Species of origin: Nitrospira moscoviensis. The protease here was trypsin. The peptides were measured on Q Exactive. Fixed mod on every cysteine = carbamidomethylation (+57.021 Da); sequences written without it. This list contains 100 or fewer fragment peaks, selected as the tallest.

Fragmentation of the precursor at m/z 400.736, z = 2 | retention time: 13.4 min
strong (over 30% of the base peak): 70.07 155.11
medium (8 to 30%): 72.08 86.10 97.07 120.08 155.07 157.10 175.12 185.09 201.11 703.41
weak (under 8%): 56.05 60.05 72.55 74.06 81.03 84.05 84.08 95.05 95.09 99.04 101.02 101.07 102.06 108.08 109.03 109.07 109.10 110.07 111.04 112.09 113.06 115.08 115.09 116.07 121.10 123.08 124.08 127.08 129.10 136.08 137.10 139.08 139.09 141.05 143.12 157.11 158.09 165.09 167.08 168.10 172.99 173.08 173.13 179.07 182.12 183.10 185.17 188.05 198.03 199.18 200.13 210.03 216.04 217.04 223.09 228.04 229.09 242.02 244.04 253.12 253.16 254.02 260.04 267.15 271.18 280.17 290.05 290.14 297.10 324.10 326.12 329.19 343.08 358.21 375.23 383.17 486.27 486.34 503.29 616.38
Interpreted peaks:
mz,ion
175.12,y(1)+ +R
375.23,y(3)+ +SL
503.29,y(4)+ +Q
616.38,y(5)+ +L
703.41,y(6)+ +S
185.09,b(2)+ +PS
157.11,y(1)-H2O+
158.09,y(1)-NH3+
271.18,y(2)-NH3+
358.21,y(3)-NH3+
486.27,y(4)-NH3+
167.08,b(2)-H2O+
280.17,b(3)-H2O+
157.10,a(2)+
60.05,imm S
70.07,imm P
84.05,imm Q-NH3
86.10,imm L/I
101.07,imm Q
112.09,imm R-NH3
Proposed sequence: PSLQSLR - 99%
PTMs: none; Share of listed intensity explained: 40%; Species: Nitrospira moscoviensis; Stretches of unproven order: S5-L6